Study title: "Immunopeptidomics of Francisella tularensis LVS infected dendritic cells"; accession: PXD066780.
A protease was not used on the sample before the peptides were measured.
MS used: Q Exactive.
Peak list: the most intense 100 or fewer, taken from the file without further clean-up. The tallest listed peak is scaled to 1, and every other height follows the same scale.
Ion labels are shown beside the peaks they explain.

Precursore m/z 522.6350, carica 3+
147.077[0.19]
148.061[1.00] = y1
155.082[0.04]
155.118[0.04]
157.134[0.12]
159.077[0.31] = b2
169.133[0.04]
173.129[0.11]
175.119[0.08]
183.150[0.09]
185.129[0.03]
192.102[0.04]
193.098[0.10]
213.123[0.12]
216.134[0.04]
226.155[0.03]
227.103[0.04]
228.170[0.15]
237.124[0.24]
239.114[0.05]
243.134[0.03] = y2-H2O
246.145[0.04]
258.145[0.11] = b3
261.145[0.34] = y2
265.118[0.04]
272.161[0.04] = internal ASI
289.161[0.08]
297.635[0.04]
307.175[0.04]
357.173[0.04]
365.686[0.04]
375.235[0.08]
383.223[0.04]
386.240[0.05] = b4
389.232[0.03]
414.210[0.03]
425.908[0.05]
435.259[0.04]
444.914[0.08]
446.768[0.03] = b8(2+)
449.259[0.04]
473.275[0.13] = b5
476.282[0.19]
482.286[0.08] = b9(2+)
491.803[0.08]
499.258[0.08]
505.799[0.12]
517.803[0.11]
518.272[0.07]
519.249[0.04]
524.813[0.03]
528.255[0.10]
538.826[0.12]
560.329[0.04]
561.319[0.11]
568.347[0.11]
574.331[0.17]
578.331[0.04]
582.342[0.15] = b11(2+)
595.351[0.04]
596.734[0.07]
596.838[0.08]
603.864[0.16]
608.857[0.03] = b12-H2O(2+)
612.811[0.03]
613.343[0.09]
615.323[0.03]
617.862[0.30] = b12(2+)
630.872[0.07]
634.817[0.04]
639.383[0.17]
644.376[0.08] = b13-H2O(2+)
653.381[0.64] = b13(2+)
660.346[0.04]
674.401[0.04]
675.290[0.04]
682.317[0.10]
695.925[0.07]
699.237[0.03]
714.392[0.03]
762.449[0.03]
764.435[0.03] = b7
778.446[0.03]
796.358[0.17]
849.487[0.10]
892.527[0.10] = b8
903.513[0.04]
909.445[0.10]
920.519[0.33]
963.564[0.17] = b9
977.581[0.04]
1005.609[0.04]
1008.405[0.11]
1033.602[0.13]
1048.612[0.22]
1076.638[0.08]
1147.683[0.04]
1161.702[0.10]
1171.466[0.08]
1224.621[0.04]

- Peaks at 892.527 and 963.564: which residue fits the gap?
  The gap is 71.037, which matches alanine (A), residue mass 71.037.

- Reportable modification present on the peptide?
  No, there is none to report.

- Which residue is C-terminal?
  E = glutamate.

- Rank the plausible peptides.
  SAVKSKYKASIAALE
Conf.: very strong, 98%

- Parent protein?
  Myosin-9 (Myh9, Q8VDD5, Mus musculus), residues 1799 to 1813.

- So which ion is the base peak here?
  m/z 148.061 is identified as y1, representing the last residue (E), charge 1+.

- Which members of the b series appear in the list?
  b2, b3, b4, b5, b7, b8, b9, b11, b12 and b13.

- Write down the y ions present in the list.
  y1 and y2.